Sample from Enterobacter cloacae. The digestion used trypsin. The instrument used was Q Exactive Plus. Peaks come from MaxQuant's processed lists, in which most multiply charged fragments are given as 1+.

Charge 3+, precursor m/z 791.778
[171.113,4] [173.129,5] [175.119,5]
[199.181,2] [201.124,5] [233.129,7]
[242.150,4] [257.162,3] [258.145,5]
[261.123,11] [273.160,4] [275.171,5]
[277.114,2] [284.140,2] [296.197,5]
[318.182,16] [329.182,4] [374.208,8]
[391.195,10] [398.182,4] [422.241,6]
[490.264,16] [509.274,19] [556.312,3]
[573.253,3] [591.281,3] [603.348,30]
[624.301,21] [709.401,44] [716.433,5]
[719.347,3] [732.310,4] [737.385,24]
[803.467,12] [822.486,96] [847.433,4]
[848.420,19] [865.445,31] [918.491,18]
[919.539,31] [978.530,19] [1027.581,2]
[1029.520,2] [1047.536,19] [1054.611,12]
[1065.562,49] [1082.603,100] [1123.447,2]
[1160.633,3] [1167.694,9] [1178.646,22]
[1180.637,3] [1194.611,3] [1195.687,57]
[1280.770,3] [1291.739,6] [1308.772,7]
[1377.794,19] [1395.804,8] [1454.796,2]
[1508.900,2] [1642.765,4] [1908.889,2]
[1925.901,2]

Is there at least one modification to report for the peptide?
No, nothing to report.

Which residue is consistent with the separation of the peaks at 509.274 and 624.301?
The difference is 115.027, which corresponds to aspartate (D), residue mass 115.027.

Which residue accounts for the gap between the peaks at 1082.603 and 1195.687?
The match is leucine or isoleucine (L/I): gap 113.084, residue mass 113.084.

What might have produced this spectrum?
RPQVLDIPYLLSIQLDSFQK
Est. probability: 99%

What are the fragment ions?
- 173.13: int LS-CO
- 201.12: int LS
- 233.13: int PY-CO
- 242.15: int IQ
- 257.16: y2-H2O
- 258.15: y2-NH3
- 261.12: int PY
- 275.17: y2
- 329.18: int SIQ
- 374.21: int IPY
- 422.24: y3
- 509.27: y4
- 624.30: y5
- 709.40: b6
- 737.39: y6
- 822.49: b7
- 847.43: y7-H2O
- 848.42: y7-NH3
- 865.45: y7
- 919.54: b8
- 978.53: y8
- 1054.61: a9
- 1065.56: y9
- 1082.60: b9
- 1160.63: y10-H2O
- 1167.69: a10
- 1178.65: y10
- 1195.69: b10
- 1280.77: a11
- 1291.74: y11
- 1308.77: b11
- 1377.79: b12-H2O
- 1395.80: b12
- 1454.80: y12
- 1508.90: b13

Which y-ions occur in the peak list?
y2, y3, y4, y5, y6, y7, y8, y9, y10, y11 and y12.